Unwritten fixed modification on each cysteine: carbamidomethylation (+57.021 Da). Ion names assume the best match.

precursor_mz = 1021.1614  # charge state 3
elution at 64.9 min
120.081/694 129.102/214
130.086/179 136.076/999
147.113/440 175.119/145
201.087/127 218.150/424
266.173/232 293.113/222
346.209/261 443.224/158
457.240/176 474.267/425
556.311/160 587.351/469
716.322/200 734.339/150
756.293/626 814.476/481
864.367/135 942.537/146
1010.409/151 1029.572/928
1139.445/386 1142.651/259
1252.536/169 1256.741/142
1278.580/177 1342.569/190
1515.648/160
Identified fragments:
- 120.081: F immonium
- 129.102: y1-H2O
- 130.086: y1-NH3
- 136.076: Y immonium
- 147.113: y1
- 201.087: int. AE
- 218.150: y2
- 293.113: int. YE
- 346.209: y3
- 443.224: int. LSQN
- 457.240: y4-NH3
- 474.267: y4
- 587.351: y5
- 716.322: b6-H2O
- 734.339: b6
- 814.476: y7
- 942.537: y8
- 1010.409: b8
- 1029.572: y9
- 1139.445: b9
- 1142.651: y10
- 1252.536: b10
Candidate: ELAEQYEM(+15.99)EIFDYELLSQNLIQQAK
P(correct): 99%
Modified residues: oxidation on M8
Molecular formula: C136H209N31O47S
Calculated mass: 3060.4638 Da
Precursor mass error: -0.5 ppm
Matched intensity: 80%
Taxon: Homo sapiens
Precursor neutral mass: 3060.462 Da

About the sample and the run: Sample conditions: material: SDS-PAGE gel band of immunoprecipitate; treatment: immunoprecipitation with monoclonal antibody; extract: antibody pull-down, in-gel digest. The protein sample was treated with trypsin for digestion. Precursors were fragmented using HCD.